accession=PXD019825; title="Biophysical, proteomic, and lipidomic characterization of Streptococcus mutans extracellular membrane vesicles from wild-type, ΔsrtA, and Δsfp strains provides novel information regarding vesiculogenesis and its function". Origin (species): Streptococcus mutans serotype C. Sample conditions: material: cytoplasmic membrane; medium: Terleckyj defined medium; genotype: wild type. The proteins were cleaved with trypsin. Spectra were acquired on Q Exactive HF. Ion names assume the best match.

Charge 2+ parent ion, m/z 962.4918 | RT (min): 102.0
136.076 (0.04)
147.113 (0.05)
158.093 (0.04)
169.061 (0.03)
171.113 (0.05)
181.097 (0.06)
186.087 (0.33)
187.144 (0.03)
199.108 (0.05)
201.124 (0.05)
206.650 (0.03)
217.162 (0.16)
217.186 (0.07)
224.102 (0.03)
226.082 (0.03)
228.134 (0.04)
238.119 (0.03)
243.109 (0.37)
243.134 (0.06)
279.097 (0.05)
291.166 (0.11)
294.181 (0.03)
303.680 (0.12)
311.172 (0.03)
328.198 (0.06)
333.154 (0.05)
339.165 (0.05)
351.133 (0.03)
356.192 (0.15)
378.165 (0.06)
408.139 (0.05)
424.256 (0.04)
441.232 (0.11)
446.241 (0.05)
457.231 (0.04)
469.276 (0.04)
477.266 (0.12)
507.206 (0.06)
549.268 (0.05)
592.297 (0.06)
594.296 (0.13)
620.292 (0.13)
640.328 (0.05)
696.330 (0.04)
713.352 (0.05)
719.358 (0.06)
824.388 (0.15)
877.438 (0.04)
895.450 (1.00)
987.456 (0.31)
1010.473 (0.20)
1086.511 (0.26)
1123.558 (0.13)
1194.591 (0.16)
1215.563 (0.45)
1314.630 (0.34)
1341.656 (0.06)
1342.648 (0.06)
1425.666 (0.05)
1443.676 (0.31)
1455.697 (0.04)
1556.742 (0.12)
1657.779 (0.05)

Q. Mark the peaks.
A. [(147.113, "y1 +K"), (291.166, "y3 +SG"), (477.266, "y5 +SV"), (640.328, "y6 +Y"), (895.450, "y9 +PGT"), (1010.473, "y10 +D"), (1123.558, "y11 +I"), (1194.591, "y12 +A"), (1341.656, "y13 +F"), (1455.697, "y14 +N"), (186.087, "b2 +NA"), (243.109, "b3 +G"), (356.192, "b4 +L"), (469.276, "b5 +L"), (877.438, "y9-H2O"), (719.358, "y14-H2O^2+"), (169.061, "b2-NH3"), (226.082, "b3-NH3"), (339.165, "b4-NH3"), (713.352, "b7-NH3"), (158.093, "a2"), (328.198, "a4"), (171.113, "int(GL)"), (228.134, "int(LN)"), (333.154, "int(NFA)"), (446.241, "int(LNFA)"), (136.076, "imm(Y)"), (1342.648, "y13 13C")]

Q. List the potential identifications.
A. {"NAGLLNFAIDPGTYSVSGK": "99%"}
Probable second peptide in the scan: GNPTLEVEVYTESGAFGR (2+, m/z 963.47): y6 594.296, y8 824.388, y9 987.456, y10 1086.511, y11 1215.563, y12 1314.630, y13 1443.676